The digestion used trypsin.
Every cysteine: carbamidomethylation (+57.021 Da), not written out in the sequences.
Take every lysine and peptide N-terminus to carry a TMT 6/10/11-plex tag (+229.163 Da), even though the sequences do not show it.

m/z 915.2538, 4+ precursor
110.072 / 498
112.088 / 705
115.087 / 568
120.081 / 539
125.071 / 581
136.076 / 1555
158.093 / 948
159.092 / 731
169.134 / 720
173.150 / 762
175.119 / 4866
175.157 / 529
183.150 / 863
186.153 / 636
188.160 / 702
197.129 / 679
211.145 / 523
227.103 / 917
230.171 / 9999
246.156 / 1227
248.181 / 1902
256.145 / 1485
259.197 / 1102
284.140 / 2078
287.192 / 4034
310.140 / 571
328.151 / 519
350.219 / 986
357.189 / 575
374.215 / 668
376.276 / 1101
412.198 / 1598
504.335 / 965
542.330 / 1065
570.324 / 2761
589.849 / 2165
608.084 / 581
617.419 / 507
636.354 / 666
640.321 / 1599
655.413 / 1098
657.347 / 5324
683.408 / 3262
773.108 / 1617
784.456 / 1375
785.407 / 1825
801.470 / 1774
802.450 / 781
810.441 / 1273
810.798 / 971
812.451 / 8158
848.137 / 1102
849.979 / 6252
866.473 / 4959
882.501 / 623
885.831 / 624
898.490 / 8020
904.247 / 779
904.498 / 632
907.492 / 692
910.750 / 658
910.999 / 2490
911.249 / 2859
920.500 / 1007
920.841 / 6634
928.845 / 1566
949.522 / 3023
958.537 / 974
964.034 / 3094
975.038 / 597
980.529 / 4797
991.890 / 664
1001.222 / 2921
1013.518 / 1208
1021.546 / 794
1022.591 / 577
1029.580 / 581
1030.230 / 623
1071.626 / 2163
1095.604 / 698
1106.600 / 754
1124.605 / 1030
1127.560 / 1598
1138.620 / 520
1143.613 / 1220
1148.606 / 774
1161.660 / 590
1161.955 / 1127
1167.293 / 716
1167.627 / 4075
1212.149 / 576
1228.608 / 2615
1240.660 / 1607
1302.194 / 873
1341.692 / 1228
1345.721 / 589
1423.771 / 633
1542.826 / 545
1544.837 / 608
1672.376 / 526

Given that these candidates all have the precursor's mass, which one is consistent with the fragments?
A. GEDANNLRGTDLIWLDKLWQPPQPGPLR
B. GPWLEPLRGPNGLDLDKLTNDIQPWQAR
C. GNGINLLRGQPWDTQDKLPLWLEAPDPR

GPWLEPLRGPNGLDLDKLTNDIQPWQAR, listed as B.

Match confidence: 0.99
Peak annotations: 112.088: R-NH3 immonium, 158.093: y1-NH3, 159.092: W immonium, 175.119: y1, 183.150: internal PL-CO, 211.145: internal PL, 227.103: internal EP, 230.171: tag ion, 246.156: y2, 256.145: internal PW-CO, 259.197: a1, 284.140: internal PW, 287.192: b1, 357.189: y3-NH3, 374.215: y3, 412.198: internal QPW, 542.330: a3, 570.324: b3, 589.849: b8++, 640.321: y5-NH3, 655.413: a4, 657.347: y5, 683.408: b4, 773.108: b17+++, 784.456: a5, 785.407: y6, 810.798: b18+++, 812.451: b5, 849.979: y12++, 866.473: b14++, 882.501: b20+++, 898.490: y7, 907.492: y13++, 910.750: precursor-H2O++++, 910.999: precursor-NH3++++, 911.249: precursor-NH3++++ 13C, 920.841: b21+++, 949.522: y23+++, 958.537: b22+++, 964.034: y14++, 980.529: b16++, 1001.222: b23+++, 1013.518: y8, 1021.546: y15++, 1022.591: b7, 1030.230: y25+++, 1095.604: b25+++, 1106.600: y17++, 1124.605: y27+++, 1127.560: y9, 1161.660: b8-NH3, 1161.955: b27+++, 1212.149: y19++, 1228.608: y10, 1240.660: y20++, 1341.692: y11, 1423.771: y23++, 1544.837: y25++